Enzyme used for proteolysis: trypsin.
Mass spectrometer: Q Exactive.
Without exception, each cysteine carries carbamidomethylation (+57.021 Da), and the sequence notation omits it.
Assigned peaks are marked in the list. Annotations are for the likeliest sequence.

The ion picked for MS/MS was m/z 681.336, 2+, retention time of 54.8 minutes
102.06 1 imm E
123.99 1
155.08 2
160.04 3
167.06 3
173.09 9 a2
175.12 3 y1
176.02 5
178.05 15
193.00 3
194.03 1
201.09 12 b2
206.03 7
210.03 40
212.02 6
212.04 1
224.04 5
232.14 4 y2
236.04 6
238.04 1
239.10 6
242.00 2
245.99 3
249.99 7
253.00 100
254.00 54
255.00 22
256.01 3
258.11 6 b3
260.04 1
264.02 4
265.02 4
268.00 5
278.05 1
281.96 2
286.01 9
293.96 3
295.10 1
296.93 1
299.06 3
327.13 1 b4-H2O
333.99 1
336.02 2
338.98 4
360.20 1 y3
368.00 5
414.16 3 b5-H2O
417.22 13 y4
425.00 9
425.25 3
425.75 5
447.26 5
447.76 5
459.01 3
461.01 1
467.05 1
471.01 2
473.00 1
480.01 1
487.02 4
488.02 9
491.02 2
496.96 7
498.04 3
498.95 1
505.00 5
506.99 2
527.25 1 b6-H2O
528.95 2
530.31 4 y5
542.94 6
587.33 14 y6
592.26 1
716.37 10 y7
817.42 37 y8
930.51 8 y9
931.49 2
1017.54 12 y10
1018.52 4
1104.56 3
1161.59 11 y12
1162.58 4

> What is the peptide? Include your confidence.
AEGSSITEGIGQGR - 99%